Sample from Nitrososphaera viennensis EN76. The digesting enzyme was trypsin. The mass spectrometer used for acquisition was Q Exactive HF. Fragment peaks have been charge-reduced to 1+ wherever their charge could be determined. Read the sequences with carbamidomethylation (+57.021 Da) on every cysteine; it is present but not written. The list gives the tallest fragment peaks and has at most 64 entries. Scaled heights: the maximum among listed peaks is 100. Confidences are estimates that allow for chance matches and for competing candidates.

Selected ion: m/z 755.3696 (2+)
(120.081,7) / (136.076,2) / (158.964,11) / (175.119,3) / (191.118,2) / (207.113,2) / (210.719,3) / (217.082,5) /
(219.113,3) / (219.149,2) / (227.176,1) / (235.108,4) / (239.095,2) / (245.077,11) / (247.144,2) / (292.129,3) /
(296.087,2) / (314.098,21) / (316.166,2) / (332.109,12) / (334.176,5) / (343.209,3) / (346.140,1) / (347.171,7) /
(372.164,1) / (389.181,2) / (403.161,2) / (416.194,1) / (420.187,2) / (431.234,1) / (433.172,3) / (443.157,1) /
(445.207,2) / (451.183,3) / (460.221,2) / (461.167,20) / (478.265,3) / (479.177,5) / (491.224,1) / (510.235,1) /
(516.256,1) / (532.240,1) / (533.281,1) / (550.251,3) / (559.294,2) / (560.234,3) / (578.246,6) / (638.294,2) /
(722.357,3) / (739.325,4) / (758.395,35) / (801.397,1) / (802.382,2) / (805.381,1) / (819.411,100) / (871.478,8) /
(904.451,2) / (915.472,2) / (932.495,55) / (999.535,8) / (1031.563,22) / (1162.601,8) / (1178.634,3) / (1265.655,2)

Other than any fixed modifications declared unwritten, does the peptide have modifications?
No.

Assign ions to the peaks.
175.119: y1 +R, 431.234: y4 +AAN, 559.294: y5 +Q, 722.357: y6 +Y, 819.411: y7 +P, 932.495: y8 +L, 1031.563: y9 +V, 1178.634: y10 +F, 1265.655: y11 +S, 245.077: b2 +DE, 332.109: b3 +S, 479.177: b4 +F, 578.246: b5 +V, 802.382: y7-NH3, 915.472: y8-NH3, 314.098: b3-H2O, 461.167: b4-H2O, 560.234: b5-H2O, 217.082: a2, 451.183: a4, 550.251: a5, 207.113: int(SF-CO), 219.149: int(FV-CO), 235.108: int(SF), 247.144: int(FV), 292.129: int(YQ), 316.166: int(SFV-H2O), 334.176: int(SFV), 389.181: int(PYQ), 460.221: int(PYQA), 120.081: imm. F, 136.076: imm. Y

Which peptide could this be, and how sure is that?
1. DESFVLPYQAANR - very strong

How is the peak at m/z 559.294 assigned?
The ion y5 gives the peak at m/z 559.294; it corresponds to the last 5 residues (QAANR), charge 1+.

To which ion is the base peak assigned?
For m/z 819.411, the assignment is y7: the last 7 residues (PYQAANR), charge 1+.

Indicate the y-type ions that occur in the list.
y1, y4, y5, y6, y7, y8, y9, y10 and y11.

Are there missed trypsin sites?
Missed sites: 0.